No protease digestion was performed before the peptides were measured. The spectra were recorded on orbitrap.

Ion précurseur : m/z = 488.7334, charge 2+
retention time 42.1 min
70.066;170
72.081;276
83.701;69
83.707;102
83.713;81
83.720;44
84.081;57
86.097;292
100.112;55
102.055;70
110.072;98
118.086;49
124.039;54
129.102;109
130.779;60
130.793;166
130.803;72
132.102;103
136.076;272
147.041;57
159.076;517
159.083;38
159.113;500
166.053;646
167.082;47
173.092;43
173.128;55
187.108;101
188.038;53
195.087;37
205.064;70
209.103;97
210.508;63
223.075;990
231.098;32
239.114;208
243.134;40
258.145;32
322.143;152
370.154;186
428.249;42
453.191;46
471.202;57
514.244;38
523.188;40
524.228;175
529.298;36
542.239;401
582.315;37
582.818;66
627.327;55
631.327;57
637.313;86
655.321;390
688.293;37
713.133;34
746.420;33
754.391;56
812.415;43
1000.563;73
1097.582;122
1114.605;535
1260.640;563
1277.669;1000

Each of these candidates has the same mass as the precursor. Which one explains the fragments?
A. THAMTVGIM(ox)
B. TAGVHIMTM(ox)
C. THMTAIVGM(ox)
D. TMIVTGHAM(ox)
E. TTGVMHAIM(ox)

Answer: C, THMTAIVGM(ox). b and y ions matched to peaks: 3 for A, 2 for B, 9 for C, 1 for D and 1 for E.

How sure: 99%
Peak annotations:
* 72.081 = immonium V
* 86.097 = immonium L/I
* 102.055 = y1-CH4SO
* 110.072 = immonium H
* 159.076 = y2-CH4SO
* 166.053 = y1
* 205.064 = y2-H2O
* 223.075 = y2
* 239.114 = b2
* 258.145 = y3-CH4SO
* 322.143 = y3
* 370.154 = b3
* 453.191 = b4-H2O
* 471.202 = b4
* 514.244 = a5
* 524.228 = b5-H2O
* 542.239 = b5
* 627.327 = a6
* 637.313 = b6-H2O
* 655.321 = b6
* 754.391 = b7